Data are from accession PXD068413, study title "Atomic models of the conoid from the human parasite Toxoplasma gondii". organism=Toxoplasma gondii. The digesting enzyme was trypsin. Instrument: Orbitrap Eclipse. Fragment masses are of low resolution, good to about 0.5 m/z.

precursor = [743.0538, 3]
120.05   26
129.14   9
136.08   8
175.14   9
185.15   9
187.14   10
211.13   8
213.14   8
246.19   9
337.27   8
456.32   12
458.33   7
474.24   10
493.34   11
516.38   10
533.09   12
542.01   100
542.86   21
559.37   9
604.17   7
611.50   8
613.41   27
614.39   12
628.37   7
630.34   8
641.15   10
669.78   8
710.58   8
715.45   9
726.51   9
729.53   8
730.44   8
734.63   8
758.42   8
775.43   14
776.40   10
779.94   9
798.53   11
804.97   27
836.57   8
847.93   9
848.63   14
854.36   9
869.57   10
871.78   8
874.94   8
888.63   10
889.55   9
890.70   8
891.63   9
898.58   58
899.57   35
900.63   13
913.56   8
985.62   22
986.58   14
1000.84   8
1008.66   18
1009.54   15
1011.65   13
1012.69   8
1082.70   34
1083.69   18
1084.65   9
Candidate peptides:
1. LAANYPPAAFEPPLTEAVEAR [0.99]
Modifications: none; Chemical formula: C102H155N25O31; Cleavages seen: 12 of 20; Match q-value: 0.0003; Source protein: PH domain-containing protein (TGME49_208340, S8GKP6); Taxon: Toxoplasma gondii; Observed mass: 2226.140 Da; Residues whose order the peaks leave open: L1-A2, A3-Y5, P7-A8, F10-E11, T15-A17, V18-E19
Labelled peaks:
mz,ion
120.05,immonium F
136.08,immonium Y
175.14,y1
185.15,b2
246.19,y2
456.32,y4-H2O
474.24,y4
493.34,y9²⁺
516.38,b5-NH3
542.01,y10²⁺
630.34,b6
710.58,b7-NH3
715.45,y13²⁺
758.42,y7-NH3
775.43,y7
798.53,b8
847.93,y16²⁺
869.57,b9
888.63,y8
985.62,y9
1082.70,y10
1083.69,y10 isotope